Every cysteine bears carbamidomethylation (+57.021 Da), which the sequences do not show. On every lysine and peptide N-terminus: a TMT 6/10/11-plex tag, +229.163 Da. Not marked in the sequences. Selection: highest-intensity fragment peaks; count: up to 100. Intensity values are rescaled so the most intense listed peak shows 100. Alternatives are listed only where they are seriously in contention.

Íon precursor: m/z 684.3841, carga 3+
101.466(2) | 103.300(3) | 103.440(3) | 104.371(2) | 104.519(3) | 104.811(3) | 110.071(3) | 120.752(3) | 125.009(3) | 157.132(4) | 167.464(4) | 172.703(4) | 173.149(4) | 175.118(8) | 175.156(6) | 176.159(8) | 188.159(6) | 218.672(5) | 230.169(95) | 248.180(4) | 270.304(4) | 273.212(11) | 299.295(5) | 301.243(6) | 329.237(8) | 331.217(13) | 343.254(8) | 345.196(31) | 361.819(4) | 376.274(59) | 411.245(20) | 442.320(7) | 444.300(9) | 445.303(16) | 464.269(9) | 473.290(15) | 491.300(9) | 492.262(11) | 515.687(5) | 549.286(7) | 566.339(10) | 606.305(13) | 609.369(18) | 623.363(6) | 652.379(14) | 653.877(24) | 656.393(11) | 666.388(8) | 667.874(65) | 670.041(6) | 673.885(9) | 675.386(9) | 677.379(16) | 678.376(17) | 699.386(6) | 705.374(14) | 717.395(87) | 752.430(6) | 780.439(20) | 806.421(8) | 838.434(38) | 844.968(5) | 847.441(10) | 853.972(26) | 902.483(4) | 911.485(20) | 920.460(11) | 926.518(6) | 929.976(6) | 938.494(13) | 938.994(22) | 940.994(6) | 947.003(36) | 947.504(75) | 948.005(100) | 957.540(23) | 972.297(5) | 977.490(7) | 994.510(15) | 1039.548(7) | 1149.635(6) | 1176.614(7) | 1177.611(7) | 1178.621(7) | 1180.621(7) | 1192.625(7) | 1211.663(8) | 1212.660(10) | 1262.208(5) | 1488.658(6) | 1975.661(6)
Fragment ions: 376.274 y1 | 491.300 y2 | 717.395 y4 | 566.339 y6++ | 623.363 y7++ | 673.885 y8++ | 780.439 y11++ | 853.972 y12++ | 345.196 b1 | 492.262 b2 | 549.286 b3 | 606.305 b4 | 705.374 b5 | 806.421 b6 | 920.460 b7 | 977.490 b8 | 667.874 b9++ | 838.434 b12++ | 473.290 y2-H2O | 699.386 y4-H2O | 844.968 y12-H2O++ | 464.269 a2 | 677.379 a5 | 678.376 p-H2O+++ | 230.169 whole tag
Proposed peptides:
- DFGGVTNGKPEDK (very strong, 99%)
Calculated mass: 2050.1304 Da
Matched intensity: 45%
Cleavages seen: 11 of 12
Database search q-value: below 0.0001
Species: Felis catus
Neutral mass: 2050.130 Da

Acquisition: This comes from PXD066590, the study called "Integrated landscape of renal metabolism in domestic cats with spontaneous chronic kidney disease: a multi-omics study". The sample derives from Felis catus. The sample: material: kidney cortex. Proteins were proteolysed with trypsin. Mass spectrometer: Orbitrap Fusion Lumos.